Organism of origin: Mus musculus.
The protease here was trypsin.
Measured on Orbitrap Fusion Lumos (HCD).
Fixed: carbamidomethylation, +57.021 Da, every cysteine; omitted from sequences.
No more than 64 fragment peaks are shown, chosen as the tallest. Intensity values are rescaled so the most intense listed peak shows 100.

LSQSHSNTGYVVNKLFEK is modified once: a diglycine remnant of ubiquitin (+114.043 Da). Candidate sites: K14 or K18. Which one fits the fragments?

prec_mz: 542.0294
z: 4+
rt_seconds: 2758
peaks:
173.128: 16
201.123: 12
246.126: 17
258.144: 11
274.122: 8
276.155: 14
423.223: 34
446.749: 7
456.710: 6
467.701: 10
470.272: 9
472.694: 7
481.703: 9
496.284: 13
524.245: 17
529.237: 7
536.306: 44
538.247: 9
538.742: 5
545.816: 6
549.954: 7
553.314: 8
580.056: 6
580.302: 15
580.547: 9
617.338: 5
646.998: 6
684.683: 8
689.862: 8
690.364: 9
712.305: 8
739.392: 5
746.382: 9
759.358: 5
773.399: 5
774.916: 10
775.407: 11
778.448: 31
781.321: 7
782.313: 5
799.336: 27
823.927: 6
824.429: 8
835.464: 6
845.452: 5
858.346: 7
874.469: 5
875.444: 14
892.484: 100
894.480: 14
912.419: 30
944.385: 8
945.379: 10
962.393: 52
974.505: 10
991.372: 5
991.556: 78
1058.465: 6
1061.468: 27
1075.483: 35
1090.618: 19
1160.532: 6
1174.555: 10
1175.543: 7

The ions y2 at 276.155, y3 at 423.223 and y4 at 536.306 fit K14 and not K18. Site assignment: K14 (LSQSHSNTGYVVNK(gg)LFEK).

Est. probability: 99%
Peak assignments: 892.484 (y6), 991.556 (y7), 536.306 (y4), 1075.483 (b10), 423.223 (y3), 778.448 (y5), 912.419 (b9), 1090.618 (y8), 173.128 (a2), 875.444 (y14(2+)), 276.155 (y2), 496.284 (y7(2+)), 201.123 (b2), 258.144 (y2-H2O), 1174.555 (b11), 470.272 (internal-NK(gg)L), 538.247 (b10(2+)), 684.683 (y17(3+)), 446.749 (y6(2+)), 529.237 (b10-H2O(2+)), 1058.465 (b10-NH3), 545.816 (y8(2+)), 456.710 (b9(2+)), 617.338 (internal-NK(gg)LF), 874.469 (y6-H2O)